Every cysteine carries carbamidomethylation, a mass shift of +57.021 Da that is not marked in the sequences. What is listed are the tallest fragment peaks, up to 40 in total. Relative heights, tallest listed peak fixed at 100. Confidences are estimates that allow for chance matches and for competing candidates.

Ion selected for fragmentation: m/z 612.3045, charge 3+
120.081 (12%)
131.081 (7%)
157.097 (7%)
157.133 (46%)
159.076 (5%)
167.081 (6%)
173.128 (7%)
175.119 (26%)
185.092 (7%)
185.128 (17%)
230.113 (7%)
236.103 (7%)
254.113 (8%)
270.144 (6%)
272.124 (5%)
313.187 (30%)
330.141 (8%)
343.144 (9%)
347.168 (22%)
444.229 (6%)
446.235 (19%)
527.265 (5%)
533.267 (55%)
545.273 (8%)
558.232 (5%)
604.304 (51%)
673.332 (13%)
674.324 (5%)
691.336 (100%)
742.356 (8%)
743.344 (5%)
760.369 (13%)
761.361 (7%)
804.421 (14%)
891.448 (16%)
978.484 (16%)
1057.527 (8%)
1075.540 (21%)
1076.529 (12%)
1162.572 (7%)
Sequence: AIQMTQSPSSLSASVGDR (99%)
Modifications: none
Formula: C74H127N23O29S
Monoisotopic mass: 1833.8891 Da
Intensity explained: 89%
Cleavages seen: 15 of 17
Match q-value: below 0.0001
Protein: Immunoglobulin kappa variable 1-6 (IGKV1-6, A0A0C4DH72)
Protein's organism: Homo sapiens
Precursor neutral mass: 1833.892 Da
Residues whose order the peaks leave open: A1-I2, G16-D17
Fragment ions:
  691.336 y7+
  533.267 y5+
  604.304 y6+
  157.133 a2+
  313.187 b3+
  175.119 y1+
  347.168 y3+
  1075.540 y11+
  446.235 y4+
  185.128 b2+
  891.448 y9+
  978.484 y10+
  804.421 y8+
  760.369 b7+
  673.332 b6+
  330.141 y3-NH3+
  742.356 b7-H2O+
  254.113 internal SPS-H2O
  545.273 b5+
  1057.527 y11-H2O+
  1162.572 y12+
  185.092 internal SP
  157.097 internal VG
  131.081 internal SA-CO
  230.113 internal TQ
  444.229 b4+
  167.081 internal SP-H2O
  159.076 internal SA
  527.265 b5-H2O+
  743.344 b7-NH3+
  272.124 internal SPS

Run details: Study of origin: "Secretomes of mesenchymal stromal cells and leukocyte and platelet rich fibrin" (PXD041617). Sample species: Homo sapiens. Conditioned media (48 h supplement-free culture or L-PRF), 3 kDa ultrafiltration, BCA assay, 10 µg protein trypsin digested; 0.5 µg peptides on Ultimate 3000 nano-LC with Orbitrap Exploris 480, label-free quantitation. Sample conditions: material: L-PRF conditioned medium; extract: conditioned medium, 3 kDa ultrafiltration. Protease: trypsin. Fragmentation type: HCD.